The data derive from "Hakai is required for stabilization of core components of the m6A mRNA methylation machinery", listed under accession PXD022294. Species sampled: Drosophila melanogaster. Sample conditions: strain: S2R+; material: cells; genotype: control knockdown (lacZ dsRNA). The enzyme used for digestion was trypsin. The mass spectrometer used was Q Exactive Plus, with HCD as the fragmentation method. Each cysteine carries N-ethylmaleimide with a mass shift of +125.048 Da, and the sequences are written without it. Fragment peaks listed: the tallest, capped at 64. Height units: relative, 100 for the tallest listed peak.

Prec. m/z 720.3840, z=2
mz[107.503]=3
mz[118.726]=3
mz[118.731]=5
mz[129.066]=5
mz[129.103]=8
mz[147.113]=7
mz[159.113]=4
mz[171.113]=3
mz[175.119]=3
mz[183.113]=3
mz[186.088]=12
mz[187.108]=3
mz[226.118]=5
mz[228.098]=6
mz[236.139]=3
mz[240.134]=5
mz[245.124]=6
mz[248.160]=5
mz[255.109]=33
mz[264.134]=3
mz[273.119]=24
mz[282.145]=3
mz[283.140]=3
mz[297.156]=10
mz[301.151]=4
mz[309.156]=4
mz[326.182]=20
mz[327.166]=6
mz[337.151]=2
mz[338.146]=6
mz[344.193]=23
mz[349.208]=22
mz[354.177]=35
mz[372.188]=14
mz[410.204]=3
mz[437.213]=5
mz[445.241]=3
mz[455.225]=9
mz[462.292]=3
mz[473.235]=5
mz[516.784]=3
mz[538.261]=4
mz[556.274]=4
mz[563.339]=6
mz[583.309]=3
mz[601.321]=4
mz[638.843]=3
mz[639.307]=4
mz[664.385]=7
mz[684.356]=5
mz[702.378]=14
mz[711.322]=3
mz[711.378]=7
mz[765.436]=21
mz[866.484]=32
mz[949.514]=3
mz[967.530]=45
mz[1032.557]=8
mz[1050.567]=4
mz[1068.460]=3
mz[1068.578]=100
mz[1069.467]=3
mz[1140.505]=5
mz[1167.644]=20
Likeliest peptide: AGGSVTTTTTTITTK
Match probability: 99%
PTMs: none
Mass error: +1.3 ppm
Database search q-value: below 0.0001
Measured neutral mass: 1438.753 Da
Stretches of unproven order: A1-G2
Annotated peaks: 129.066 b2; 129.103 y1-H2O; 147.113 y1; 159.113 internal SV-CO; 186.088 b3; 187.108 internal SV; 245.124 a4; 248.160 y2; 255.109 b4-H2O; 273.119 b4; 301.151 internal GGSV; 344.193 a5; 349.208 y3; 354.177 b5-H2O; 372.188 b5; 445.241 a6; 455.225 b6-H2O; 462.292 y4; 473.235 b6; 556.274 b7-H2O; 563.339 y5; 664.385 y6; 711.378 p-H2O²⁺; 765.436 y7; 866.484 y8; 949.514 y9-H2O; 967.530 y9; 1050.567 y10-H2O; 1068.578 y10; 1167.644 y11